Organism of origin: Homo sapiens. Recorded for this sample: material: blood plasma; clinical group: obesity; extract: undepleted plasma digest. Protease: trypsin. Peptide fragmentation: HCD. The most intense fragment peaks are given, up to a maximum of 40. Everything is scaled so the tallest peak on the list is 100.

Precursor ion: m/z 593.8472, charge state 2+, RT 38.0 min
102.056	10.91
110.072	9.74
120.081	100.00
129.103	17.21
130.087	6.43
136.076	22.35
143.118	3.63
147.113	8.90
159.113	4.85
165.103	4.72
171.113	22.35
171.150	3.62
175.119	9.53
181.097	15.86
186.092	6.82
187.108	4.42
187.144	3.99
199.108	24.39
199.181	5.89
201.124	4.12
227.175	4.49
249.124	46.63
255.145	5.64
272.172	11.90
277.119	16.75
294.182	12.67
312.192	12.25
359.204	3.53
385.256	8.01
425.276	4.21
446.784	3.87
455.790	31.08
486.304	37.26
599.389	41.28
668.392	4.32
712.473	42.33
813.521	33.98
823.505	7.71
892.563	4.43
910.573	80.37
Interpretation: FQ[+0.9840]PTLLTLPR 99%
Modifications: deamidation on Q2; Monoisotopic mass: 1185.6758 Da; Mass error: +3.4 ppm; Explained intensity: 82%; Backbone bonds with an ion: 8 of 9; Protein: Plasma protease C1 inhibitor (SERPING1, P05155); Protein positions: 391-400; Observed mass: 1185.680 Da; Order not shown by the fragments: F1-Q2
Fragment assignments:
102.056	10.91 (?)
110.072	9.74 (?)
120.081	100.00 (imm F)
129.103	17.21 (?)
130.087	6.43 (?)
136.076	22.35 (?)
143.118	3.63 (?)
147.113	8.90 (?)
159.113	4.85 (?)
165.103	4.72 (?)
171.113	22.35 (int. PT-CO)
171.150	3.62 (?)
175.119	9.53 (y1)
181.097	15.86 (int. PT-H2O)
186.092	6.82 (?)
187.108	4.42 (?)
187.144	3.99 (?)
199.108	24.39 (int. PT)
199.181	5.89 (int. LL-CO)
201.124	4.12 (?)
227.175	4.49 (int. LL)
249.124	46.63 (a2)
255.145	5.64 (y2-NH3)
272.172	11.90 (y2)
277.119	16.75 (b2)
294.182	12.67 (int. PTL-H2O)
312.192	12.25 (int. PTL)
359.204	3.53 (?)
385.256	8.01 (y3)
425.276	4.21 (int. PTLL)
446.784	3.87 (y8-H2O(2+))
455.790	31.08 (y8(2+))
486.304	37.26 (y4)
599.389	41.28 (y5)
668.392	4.32 (?)
712.473	42.33 (y6)
813.521	33.98 (y7)
823.505	7.71 (?)
892.563	4.43 (y8-H2O)
910.573	80.37 (y8)